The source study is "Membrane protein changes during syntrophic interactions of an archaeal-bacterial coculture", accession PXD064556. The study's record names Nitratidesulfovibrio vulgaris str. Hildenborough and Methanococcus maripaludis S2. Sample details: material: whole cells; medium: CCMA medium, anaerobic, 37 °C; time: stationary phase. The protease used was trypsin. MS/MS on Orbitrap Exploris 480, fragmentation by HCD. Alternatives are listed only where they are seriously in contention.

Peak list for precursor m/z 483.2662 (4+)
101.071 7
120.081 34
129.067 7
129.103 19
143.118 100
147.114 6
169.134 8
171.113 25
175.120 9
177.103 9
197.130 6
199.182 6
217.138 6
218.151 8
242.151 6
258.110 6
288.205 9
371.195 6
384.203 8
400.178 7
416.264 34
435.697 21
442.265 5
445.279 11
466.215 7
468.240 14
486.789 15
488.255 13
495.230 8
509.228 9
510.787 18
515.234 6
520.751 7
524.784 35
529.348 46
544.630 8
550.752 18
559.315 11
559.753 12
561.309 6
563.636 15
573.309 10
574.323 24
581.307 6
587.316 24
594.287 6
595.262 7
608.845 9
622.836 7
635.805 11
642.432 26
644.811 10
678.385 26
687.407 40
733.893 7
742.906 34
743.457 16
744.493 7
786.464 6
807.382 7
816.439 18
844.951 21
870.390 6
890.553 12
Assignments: 143.118 is a2, 529.348 is y4, 416.264 is y3, 742.906 is y12^2+, 120.081 is immonium F, 642.432 is y5, 678.385 is y11^2+, 171.113 is b2, 587.316 is y15^3+, 844.951 is y14^2+, 816.439 is y13^2+, 563.636 is y14^3+, 890.553 is y7, 635.805 is b12-H2O^2+, 644.811 is b12^2+, 175.120 is y1, 288.205 is y2, 544.630 is y13^3+, 101.071 is immonium Q, 466.215 is internal GRHD, 733.893 is y12-H2O^2+, 520.751 is b10^2+, 129.067 is internal AG, 242.151 is b3, 594.287 is b11^2+
Top hit: GLAGFEGRHDFTLLQLR (confidence 99%)
Monoisotopic mass: 1929.0221 Da; Precursor mass error: +7.0 ppm; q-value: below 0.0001; Protein: Flagellar assembly factor FliW (fliW, Q72EP7); Taxon: Nitratidesulfovibrio vulgaris; Neutral mass: 1929.036 Da
Further peaks fit a co-eluting peptide: KISTMKDMLPVLEQVAK [z=4] - 147.114 is y1, 218.151 is y2, 445.279 is y4, 561.309 is b5, 574.323 is y5, 687.407 is y6